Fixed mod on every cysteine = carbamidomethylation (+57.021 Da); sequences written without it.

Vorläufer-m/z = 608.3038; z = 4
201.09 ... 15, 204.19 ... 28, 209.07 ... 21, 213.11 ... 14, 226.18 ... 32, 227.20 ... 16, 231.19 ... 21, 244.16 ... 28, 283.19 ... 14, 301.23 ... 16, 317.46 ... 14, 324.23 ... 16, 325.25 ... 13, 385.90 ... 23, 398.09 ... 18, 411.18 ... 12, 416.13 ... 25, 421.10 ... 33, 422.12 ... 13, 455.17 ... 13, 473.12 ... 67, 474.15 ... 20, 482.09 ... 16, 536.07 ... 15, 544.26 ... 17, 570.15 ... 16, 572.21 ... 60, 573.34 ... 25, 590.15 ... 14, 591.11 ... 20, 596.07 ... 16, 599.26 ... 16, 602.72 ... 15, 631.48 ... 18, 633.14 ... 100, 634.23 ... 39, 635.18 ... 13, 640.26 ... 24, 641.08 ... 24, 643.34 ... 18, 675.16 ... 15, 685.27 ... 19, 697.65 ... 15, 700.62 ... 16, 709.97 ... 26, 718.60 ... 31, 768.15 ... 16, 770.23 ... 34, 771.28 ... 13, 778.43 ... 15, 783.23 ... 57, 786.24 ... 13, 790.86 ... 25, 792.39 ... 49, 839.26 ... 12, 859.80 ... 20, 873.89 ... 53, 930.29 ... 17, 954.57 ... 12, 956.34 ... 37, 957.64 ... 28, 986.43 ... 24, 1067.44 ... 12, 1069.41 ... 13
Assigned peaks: 204.19 y2 +GK; 416.13 y4 +PD; 473.12 y5 +G; 572.21 y6 +V; 685.27 y7 +L; 226.18 b2 +KP; 631.48 b11++; 421.10 b11+++; 718.60 b13++ +SS; 873.89 b15++ +FY; 398.09 y4-H2O; 455.17 y5-H2O; 474.15 y5 iso1; 573.34 y6 iso1
Hits:
1. KPEGEDQVIHQSSFYLVGPDGK	0.90
Precursor error: -0.1 ppm
Bonds covered: 8 of 21
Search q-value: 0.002
From protein: SCO1 protein homolog (ypmQ, P54178)
Protein positions: 145-166
Protein's organism: Bacillus subtilis
Neutral mass: 2429.186 Da

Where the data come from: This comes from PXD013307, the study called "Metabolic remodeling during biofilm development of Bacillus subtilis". The sample material stems from Bacillus subtilis subsp. subtilis NCIB 3610 = ATCC 6051 = DSM 10. Sample conditions: strain: NCIB 3610; material: pellicle biofilm cells; time: 28 h. The enzyme used for digestion was trypsin. Fragmented using HCD. Low-resolution MS/MS; allow 0.5 m/z on fragment masses.